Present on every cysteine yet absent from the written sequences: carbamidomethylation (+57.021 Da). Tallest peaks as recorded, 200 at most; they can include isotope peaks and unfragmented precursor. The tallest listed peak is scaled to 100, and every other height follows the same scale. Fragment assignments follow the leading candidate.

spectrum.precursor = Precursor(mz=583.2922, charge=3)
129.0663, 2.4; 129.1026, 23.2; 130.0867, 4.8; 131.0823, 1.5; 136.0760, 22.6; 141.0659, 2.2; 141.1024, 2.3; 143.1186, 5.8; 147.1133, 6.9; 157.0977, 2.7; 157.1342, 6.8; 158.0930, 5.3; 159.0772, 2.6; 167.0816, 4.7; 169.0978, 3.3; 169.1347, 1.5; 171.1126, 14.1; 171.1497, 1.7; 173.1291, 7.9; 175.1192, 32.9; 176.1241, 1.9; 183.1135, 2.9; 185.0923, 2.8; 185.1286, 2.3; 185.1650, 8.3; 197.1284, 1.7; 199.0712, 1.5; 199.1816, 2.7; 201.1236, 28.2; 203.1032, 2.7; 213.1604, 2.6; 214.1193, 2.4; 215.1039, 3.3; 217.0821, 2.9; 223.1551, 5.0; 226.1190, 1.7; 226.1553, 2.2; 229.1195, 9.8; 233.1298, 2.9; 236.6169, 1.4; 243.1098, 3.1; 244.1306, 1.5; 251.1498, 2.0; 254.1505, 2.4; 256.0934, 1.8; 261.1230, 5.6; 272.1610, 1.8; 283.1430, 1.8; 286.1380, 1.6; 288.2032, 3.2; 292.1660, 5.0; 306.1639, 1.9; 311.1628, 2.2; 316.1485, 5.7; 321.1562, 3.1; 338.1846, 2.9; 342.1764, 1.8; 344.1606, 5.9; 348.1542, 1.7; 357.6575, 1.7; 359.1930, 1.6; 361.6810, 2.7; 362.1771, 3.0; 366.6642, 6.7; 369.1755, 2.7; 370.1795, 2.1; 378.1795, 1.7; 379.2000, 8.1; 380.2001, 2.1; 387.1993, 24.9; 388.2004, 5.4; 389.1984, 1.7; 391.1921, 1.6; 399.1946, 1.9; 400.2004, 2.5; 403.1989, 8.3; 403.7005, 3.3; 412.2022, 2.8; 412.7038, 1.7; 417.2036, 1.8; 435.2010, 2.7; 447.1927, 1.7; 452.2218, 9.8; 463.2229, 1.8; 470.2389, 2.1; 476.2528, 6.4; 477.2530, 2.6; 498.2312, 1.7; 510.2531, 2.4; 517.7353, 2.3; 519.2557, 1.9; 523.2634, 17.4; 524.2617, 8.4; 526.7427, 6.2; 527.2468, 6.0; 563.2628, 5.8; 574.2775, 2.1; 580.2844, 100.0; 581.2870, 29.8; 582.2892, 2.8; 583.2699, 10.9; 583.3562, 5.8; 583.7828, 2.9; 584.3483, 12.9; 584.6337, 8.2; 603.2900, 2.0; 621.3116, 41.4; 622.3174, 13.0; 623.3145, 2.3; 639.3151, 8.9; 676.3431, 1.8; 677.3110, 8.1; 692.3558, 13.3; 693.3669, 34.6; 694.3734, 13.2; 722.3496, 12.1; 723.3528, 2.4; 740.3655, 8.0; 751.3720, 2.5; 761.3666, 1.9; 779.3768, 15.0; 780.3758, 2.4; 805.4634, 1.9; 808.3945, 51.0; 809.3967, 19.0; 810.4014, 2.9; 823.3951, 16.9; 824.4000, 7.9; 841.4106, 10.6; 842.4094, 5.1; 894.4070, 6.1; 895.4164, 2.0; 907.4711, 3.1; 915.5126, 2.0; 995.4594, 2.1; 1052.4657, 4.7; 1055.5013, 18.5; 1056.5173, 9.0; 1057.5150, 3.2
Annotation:
| m/z | ion |
|---|---|
| 580.28 | y5+ |
| 808.39 | y7+ |
| 621.31 | b5-H2O+ |
| 693.37 | y6+ |
| 175.12 | y1+ |
| 581.29 | y5+ isotope |
| 201.12 | TV internal |
| 136.08 | Imm-Y |
| 809.40 | y7+ isotope |
| 1055.50 | b9+ |
| 523.26 | y4+ |
| 823.40 | b7-H2O+ |
| 171.11 | IG internal |
| 694.37 | y6+ isotope |
| 622.32 | b5-H2O+ isotope |
| 722.35 | b6-H2O+ |
| 841.41 | b7+ |
| 452.22 | y3+ |
| 229.12 | DI internal |
| 639.32 | b5+ |
| 524.26 | y4+ isotope |
| 379.20 | b3+ |
| 677.31 | PYTTVD internal |
| 740.37 | b6+ |
| 824.40 | b7-H2O+ isotope |
| 173.13 | TV-CO internal |
| 476.25 | b4+ |
| 143.12 | IG-CO internal |
| 563.26 | y5-NH3+ |
| 316.15 | TVD internal |
| 261.12 | PY internal |
| 158.09 | y1-NH3+ |
| 842.41 | b7+ isotope |
| 292.17 | b2+ |
| 167.08 | SP-H2O internal |
| 215.10 | VD internal |
| 321.16 | y2-NH3+ |
| 243.11 | GAN internal |
| 907.47 | y8+ |
| 362.18 | b3-NH3+ |
| 233.13 | PY-CO internal |
| 338.18 | y2+ |
| 183.11 | TV-H2O internal |
| 810.40 | y7+ 2nd isotope |
| 412.20 | b7-H2O++ |
| 185.09 | SP internal |
| 582.29 | y5+ 2nd isotope |
| 361.68 | b6-H2O++ |
| 157.10 | SP-CO internal |
| 203.10 | TT internal |
| 435.20 | y3-NH3+ |
| 477.25 | b4+ isotope |
| 129.07 | GA internal |
| 723.35 | b6-H2O+ isotope |
| 380.20 | b3+ isotope |
| 176.12 | y1+ isotope |
| 519.26 | b9-H2O++ |
| 676.34 | y6-NH3+ |
| 463.22 | PYTT internal |
| 412.70 | b7-H2O++ isotope |
| 348.15 | YSP internal |
| 286.14 | DIG internal |
Candidate sequences:
- KYSPYTTVDIGANYR | 99%
PTMs: none
Chemical formula: C79H118N20O25
Precursor mass error: -1.7 ppm
Backbone bonds with an ion: 13 of 14
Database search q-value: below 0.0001
Protein: TonB-dependent receptor (Pden_2046, A1B3P4)
Residues: 658-672
Species: Paracoccus denitrificans
Precursor neutral mass: 1746.855 Da
Order not fixed by the main ion series: K1-Y2

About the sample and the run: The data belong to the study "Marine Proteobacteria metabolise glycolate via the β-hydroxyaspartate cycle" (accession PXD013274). The sample was sourced from Paracoccus denitrificans PD1222. Conditions of this sample: strain: PD1222; material: cells; time: mid-exponential phase; extract: SDS lysate, tryptic peptides (SP3). Cleavage enzyme: trypsin. Instrument used: Q Exactive.